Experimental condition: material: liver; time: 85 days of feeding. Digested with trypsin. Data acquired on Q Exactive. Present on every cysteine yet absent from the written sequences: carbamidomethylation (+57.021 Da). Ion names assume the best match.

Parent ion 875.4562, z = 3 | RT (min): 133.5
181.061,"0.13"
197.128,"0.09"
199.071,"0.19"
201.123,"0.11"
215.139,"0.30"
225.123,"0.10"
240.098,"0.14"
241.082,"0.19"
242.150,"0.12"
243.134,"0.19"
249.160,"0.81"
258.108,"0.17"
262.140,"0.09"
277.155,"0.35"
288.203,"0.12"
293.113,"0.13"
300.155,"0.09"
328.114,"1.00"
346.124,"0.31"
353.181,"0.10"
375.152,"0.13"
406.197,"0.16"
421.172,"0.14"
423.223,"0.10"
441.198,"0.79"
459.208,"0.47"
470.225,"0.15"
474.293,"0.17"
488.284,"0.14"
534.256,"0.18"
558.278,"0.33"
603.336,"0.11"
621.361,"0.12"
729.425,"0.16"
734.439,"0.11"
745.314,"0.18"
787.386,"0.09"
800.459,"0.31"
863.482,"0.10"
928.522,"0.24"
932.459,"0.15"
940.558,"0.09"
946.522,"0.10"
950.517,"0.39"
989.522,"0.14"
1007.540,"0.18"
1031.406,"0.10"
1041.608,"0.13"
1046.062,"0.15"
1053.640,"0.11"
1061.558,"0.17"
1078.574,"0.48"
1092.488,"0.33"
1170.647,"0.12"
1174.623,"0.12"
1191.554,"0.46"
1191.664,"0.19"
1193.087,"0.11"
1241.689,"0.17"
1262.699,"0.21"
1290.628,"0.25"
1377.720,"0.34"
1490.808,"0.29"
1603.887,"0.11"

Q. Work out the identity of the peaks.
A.
y7	734.439
y8 +E	863.482
y9 +S	950.517
y10 +Q	1078.574
y11 +I	1191.664
y12 +A	1262.699
y13 +D	1377.720
y14 +L	1490.808
y15 +I	1603.887
y19^2	989.522
y20^2 +L	1046.062
y22^2 +EQ	1174.623
b2 +IY	277.155
b3 +E	406.197
b4 +Q	534.256
y10-17	1061.558
a2	249.160
int LDA	300.155
int SGTE	375.152
int YEQ	421.172

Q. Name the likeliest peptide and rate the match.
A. IYEQLSGTEILDAIQSETSGTLKK - probable

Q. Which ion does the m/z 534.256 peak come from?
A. For m/z 534.256, the assignment is b4: the first 4 residues (IYEQ), charge 1+.